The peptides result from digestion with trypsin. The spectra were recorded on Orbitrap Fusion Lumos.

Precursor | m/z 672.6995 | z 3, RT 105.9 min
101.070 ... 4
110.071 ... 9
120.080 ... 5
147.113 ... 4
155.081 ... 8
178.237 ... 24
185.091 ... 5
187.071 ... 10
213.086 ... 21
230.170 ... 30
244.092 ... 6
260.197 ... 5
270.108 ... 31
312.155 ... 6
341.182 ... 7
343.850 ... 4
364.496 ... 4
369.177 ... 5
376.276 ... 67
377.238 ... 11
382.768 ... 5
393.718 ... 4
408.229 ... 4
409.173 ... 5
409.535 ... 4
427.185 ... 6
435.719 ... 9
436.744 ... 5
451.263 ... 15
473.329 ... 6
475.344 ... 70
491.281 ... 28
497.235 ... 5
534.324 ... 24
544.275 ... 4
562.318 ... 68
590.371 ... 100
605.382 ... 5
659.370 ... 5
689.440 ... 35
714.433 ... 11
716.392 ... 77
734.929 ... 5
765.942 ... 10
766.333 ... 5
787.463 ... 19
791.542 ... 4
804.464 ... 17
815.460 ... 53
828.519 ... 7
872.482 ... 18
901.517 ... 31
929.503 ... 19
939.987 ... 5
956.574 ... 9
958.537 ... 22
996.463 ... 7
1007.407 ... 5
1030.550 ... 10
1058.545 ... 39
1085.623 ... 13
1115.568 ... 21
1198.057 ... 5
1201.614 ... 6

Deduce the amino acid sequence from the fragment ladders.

Charge 3+ and m/z 672.6995 put the neutral mass of the precursor at 2015.077 Da.

Here is the y series, read from the C-terminus and starting from water plus a proton (19.018):
y1 376.276: +357.258 = K(+229.16)
y2 475.344: +99.068 = V
y3 590.371: +115.027 = D
y4 689.440: +99.069 = V
y5 804.464: +115.024 = D
y6 901.517: +97.053 = P
y7 958.537: +57.020 = G
From the final y ion to the whole peptide (MH+): 1057.55 = a stretch of undetermined residues

b series read N-terminus first; origin at a proton (1.007):
b1 377.238: +376.231 = F with the terminal +229.16
b2 491.281: +114.043 = N
b3 562.318: +71.037 = A
b4 659.370: +97.052 = P
b5 716.392: +57.022 = G
b6 815.460: +99.068 = V
b7 872.482: +57.022 = G
b8 929.503: +57.021 = G
b9 1058.545: +129.042 = E
b10 1115.568: +57.023 = G

For the matched peptide, [TMT6plex]-FNAPGVGGEGPDVDVK[TMT6plex], the calculated mass is 2015.073 Da.

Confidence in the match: secure
Peak identities: 376.276 [y1 +K[TMT6plex]], 475.344 [y2 +V], 590.371 [y3 +D], 689.440 [y4 +V], 804.464 [y5 +D], 901.517 [y6 +P], 451.263 [y6^2], 958.537 [y7 +G], 377.238 [b1 +[TMT6plex]-F], 491.281 [b2 +N], 562.318 [b3 +A], 659.370 [b4 +P], 716.392 [b5 +G], 815.460 [b6 +V], 872.482 [b7 +G], 929.503 [b8 +G], 1058.545 [b9 +E], 1115.568 [b10 +G], 534.324 [a3], 787.463 [a6], 1030.550 [a9], 155.081 [int(PG)], 185.091 [int(PD-CO)], 187.071 [int(GE)], 213.086 [int(PD)], 244.092 [int(GGE)], 270.108 [int(GPD)], 312.155 [int(PDV)], 369.177 [int(GPDV)], 427.185 [int(PDVD)], 497.235 [int(PGVGGE)], 120.080 [immonium F], 230.170 [cleaved tag]